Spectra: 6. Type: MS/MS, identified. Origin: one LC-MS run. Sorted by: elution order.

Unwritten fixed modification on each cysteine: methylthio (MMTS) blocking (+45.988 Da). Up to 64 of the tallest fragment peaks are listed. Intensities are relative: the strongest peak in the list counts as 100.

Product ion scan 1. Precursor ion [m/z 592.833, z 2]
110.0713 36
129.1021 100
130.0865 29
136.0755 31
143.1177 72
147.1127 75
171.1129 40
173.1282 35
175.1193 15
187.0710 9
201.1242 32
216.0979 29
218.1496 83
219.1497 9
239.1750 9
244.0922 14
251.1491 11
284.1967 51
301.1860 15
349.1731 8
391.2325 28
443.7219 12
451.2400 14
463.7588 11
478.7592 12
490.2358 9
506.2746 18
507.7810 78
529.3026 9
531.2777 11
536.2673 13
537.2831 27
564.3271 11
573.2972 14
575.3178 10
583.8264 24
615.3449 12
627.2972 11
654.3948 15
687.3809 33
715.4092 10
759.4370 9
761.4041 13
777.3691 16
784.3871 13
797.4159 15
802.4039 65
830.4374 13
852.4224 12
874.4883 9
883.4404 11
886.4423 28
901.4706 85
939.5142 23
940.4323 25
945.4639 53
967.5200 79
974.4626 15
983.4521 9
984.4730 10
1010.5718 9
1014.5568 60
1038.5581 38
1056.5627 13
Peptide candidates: {"GLLVDRPSEAK": 0.90}
Mods: none
Protein match: Apoptotic chromatin condensation inducer in the nucleus (Acin1, E9PST5)
Order taken from the database: P7-E9
Peak annotations: y1 at 147.1127, y2 at 218.1496, y5 at 531.2777, y6 at 687.3809, y7 at 802.4039, y8 at 901.4706, y8++ at 451.2400, y9 at 1014.5568, y9++ at 507.7810, y10++ at 564.3271, b2 at 171.1129, b3 at 284.1967, b6 at 654.3948, b9 at 967.5200, b10 at 1038.5581, y1-H2O at 129.1021, y1-NH3 at 130.0865, y2-NH3 at 201.1242, y7-H2O at 784.3871, a2 at 143.1177, precursor-H2O++ at 583.8264

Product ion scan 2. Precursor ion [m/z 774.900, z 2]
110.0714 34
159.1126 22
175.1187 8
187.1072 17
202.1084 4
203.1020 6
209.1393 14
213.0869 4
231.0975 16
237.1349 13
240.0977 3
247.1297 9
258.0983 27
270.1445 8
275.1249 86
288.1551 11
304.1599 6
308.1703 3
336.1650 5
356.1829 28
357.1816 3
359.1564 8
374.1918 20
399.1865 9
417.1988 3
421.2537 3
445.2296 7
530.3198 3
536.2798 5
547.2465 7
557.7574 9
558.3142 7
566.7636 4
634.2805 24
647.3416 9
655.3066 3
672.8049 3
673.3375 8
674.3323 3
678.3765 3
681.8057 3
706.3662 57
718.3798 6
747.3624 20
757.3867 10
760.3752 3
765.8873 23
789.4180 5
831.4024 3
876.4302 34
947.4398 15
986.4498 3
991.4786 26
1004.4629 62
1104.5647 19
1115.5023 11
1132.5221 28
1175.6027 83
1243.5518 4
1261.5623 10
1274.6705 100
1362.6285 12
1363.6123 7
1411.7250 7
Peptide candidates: {"HHVALDSAASQLSGR": 0.99}
Mods: none
Protein match: Receptor expression-enhancing protein 6 (Reep6, Q5XI60)
Order taken from the database: S10-G14
Peak annotations: y1 at 175.1187, y6 at 647.3416, y7 at 718.3798, y8 at 789.4180, y10 at 991.4786, y11 at 1104.5647, y12 at 1175.6027, y13 at 1274.6705, y14 at 1411.7250, y14++ at 706.3662, b2 at 275.1249, b3 at 374.1918, b4 at 445.2296, b5 at 558.3142, b6 at 673.3375, b7 at 760.3752, b8 at 831.4024, b3-H2O at 356.1829, a2 at 247.1297, a5 at 530.3198, precursor-H2O++ at 765.8873, HV-CO internal at 209.1393, HV internal at 237.1349, HVA internal at 308.1703, HVAL internal at 421.2537, Imm-H at 110.0714

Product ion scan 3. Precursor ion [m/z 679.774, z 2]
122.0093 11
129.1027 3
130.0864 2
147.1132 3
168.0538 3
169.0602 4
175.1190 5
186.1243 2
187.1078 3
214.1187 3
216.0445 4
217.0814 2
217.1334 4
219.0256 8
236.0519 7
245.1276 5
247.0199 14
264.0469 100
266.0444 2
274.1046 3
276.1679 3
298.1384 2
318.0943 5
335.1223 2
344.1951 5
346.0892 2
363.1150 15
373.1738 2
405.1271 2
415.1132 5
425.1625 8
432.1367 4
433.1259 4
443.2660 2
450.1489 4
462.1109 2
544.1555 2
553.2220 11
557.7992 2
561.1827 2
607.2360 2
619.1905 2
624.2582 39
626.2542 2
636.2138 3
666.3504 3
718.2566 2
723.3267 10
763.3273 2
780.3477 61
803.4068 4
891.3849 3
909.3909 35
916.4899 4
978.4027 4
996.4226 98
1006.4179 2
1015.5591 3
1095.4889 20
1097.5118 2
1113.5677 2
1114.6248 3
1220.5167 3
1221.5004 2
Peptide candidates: {"CNVSEGVAQCTR": 0.99}
Mods: only the fixed ones
Order taken from the database: C1-N2
Peak annotations: y1 at 175.1190, y2 at 276.1679, y3 at 425.1625, y4 at 553.2220, y5 at 624.2582, y6 at 723.3267, y7 at 780.3477, y8 at 909.3909, y9 at 996.4226, y10 at 1095.4889, b2 at 264.0469, b3 at 363.1150, b4 at 450.1489, b6 at 636.2138, y5-NH3 at 607.2360, y7-NH3 at 763.3273, y8-H2O at 891.3849, b2-NH3 at 247.0199, b3-NH3 at 346.0892, b4-H2O at 432.1367, b5-H2O at 561.1827, b6-NH3 at 619.1905, b7-NH3 at 718.2566, a1 at 122.0093, a2 at 236.0519, a3 at 335.1223, NV-CO internal at 186.1243, VS internal at 187.1078, NV internal at 214.1187, SE internal at 217.0814, SEG internal at 274.1046, VSEG internal at 373.1738

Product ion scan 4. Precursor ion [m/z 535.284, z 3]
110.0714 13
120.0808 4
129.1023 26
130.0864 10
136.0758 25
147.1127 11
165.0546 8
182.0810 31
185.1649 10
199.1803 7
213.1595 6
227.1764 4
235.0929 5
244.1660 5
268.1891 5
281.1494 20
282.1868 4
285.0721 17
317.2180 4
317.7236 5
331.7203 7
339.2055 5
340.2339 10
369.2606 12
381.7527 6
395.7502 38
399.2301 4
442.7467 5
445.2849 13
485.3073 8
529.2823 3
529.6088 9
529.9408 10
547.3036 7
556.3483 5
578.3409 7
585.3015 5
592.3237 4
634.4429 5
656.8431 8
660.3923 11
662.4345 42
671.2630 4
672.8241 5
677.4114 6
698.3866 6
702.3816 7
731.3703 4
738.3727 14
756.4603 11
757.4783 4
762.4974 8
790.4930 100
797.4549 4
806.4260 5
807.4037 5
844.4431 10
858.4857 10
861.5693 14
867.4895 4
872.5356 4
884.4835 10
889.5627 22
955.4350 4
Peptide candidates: {"KYEDAISHLTEGLK": 0.99}
Mods: none
Order taken from the database: D4-I6, T10-E11
Peak annotations: y1 at 147.1127, y3 at 317.2180, y5 at 547.3036, y6 at 660.3923, y7 at 797.4549, y7++ at 399.2301, y8 at 884.4835, y8++ at 442.7467, y11++ at 592.3237, y12++ at 656.8431, y13++ at 738.3727, b12++ at 672.8241, y1-H2O at 129.1023, y1-NH3 at 130.0864, precursor-H2O+++ at 529.2823, precursor-NH3+++ at 529.6088, Imm-H at 110.0714, Imm-Y at 136.0758, precursor-NH3+++ 13C at 529.9408

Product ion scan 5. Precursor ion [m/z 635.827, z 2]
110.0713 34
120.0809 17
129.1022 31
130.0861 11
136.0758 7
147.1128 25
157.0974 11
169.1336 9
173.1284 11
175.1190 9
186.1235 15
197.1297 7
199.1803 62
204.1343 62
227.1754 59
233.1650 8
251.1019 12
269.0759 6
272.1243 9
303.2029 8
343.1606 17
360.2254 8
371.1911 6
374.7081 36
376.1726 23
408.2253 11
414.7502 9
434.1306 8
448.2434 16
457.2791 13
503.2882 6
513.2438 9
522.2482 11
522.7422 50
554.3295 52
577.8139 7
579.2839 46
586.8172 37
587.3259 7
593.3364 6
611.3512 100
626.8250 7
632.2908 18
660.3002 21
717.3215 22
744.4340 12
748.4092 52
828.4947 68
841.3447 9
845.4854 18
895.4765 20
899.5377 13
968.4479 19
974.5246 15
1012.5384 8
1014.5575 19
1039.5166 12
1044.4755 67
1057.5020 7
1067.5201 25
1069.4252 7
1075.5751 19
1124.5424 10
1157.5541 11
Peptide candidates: {"ILCFHGPPGVGK": 0.99}
Mods: only the fixed ones
Protein match: Lon protease homolog, mitochondrial (Lonp1, Q924S5)
Order taken from the database: none
Peak annotations: y1 at 147.1128, y2 at 204.1343, y3 at 303.2029, y4 at 360.2254, y5 at 457.2791, y6 at 554.3295, y7 at 611.3512, y8 at 748.4092, y8++ at 374.7081, y9 at 895.4765, y9++ at 448.2434, y10 at 1044.4755, y10++ at 522.7422, y11 at 1157.5541, y11++ at 579.2839, b2 at 227.1754, b3 at 376.1726, b5 at 660.3002, b6 at 717.3215, b9 at 968.4479, b10 at 1067.5201, b11 at 1124.5424, y1-H2O at 129.1022, y1-NH3 at 130.0861, y2-H2O at 186.1235, a2 at 199.1803, a10 at 1039.5166, precursor-H2O++ at 626.8250, GV internal at 157.0974, PPGVG internal at 408.2253, CFH internal at 434.1306, Imm-H at 110.0713, Imm-F at 120.0809

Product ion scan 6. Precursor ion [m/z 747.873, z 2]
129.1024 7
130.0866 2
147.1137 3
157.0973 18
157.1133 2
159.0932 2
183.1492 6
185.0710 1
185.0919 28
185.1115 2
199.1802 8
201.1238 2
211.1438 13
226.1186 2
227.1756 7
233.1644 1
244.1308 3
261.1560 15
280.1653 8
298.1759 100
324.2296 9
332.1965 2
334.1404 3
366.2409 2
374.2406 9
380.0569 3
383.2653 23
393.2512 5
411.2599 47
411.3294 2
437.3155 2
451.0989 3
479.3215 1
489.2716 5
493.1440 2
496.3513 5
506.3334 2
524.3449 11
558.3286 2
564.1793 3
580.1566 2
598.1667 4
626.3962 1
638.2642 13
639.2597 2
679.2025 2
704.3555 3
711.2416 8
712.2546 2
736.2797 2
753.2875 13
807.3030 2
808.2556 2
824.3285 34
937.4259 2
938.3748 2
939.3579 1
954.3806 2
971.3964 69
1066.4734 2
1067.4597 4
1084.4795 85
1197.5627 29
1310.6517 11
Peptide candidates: {"SPLIIFADCDLNK": 0.99}
Mods: only the fixed ones
Order taken from the database: none
Peak annotations: y1 at 147.1137, y2 at 261.1560, y3 at 374.2406, y4 at 489.2716, y5 at 638.2642, y6 at 753.2875, y7 at 824.3285, y8 at 971.3964, y9 at 1084.4795, y10 at 1197.5627, y11 at 1310.6517, y12++ at 704.3555, b2 at 185.0919, b3 at 298.1759, b4 at 411.2599, b5 at 524.3449, y1-H2O at 129.1024, y1-NH3 at 130.0866, y2-NH3 at 244.1308, y7-NH3 at 807.3030, y8-NH3 at 954.3806, y9-H2O at 1066.4734, y9-NH3 at 1067.4597, b3-H2O at 280.1653, b4-H2O at 393.2512, b5-H2O at 506.3334, a2 at 157.0973, a4 at 383.2653, a5 at 496.3513, PL-CO internal at 183.1492, LI-CO internal at 199.1802, PL internal at 211.1438, LI internal at 227.1756, PLI internal at 324.2296, IFA internal at 332.1965, FAD internal at 334.1404, DCD internal at 380.0569, PLII internal at 437.3155, ADCD internal at 451.0989, DCDL internal at 493.1440

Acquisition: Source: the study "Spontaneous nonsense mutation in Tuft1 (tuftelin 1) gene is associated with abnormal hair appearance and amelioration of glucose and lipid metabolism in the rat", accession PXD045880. The sample was prepared from Rattus norvegicus. The study asks how a spontaneous nonsense mutation in the Tuft1 gene, found in the BXH6 recombinant inbred rat strain, affects glucose and lipid metabolism. Liver proteomes of four wild-type and four Tuft1 mutant BXH6 rats were compared by label-free DDA proteomics. Conditions of this sample: strain: BXH6 recombinant inbred; material: liver; genotype: wild type. Peptides were produced with trypsin as the protease. Instrument: Orbitrap Exploris 480; fragmentation: HCD.